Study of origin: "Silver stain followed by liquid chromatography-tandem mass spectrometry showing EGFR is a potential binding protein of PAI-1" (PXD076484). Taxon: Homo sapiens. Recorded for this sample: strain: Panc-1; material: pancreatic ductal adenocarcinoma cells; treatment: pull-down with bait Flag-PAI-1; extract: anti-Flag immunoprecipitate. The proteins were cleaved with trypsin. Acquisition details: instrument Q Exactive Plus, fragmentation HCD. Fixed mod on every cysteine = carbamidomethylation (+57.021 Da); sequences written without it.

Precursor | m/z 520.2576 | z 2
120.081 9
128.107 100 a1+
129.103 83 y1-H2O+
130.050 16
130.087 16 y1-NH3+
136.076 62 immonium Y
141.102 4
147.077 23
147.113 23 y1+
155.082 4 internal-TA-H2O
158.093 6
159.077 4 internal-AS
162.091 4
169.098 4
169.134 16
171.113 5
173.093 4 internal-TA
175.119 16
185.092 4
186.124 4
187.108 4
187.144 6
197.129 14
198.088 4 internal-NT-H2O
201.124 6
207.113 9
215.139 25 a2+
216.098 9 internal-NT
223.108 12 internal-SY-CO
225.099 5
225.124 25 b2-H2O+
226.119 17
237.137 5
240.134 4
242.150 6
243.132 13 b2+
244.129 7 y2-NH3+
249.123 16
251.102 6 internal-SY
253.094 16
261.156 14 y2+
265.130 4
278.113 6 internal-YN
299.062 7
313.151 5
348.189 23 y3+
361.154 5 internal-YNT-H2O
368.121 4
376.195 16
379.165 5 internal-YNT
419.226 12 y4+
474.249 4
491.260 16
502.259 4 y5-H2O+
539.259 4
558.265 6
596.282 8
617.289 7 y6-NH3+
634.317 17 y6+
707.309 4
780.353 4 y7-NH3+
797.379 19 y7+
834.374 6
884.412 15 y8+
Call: [Acetyl]-LSYNTASNK
Match probability: 90%
Theoretical neutral mass: 1038.4982 Da | Intensity explained: 63% | Cleavages seen: 7 of 8 | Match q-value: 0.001 | Neutral mass: 1038.501 Da | Order not shown by the fragments: N4-T5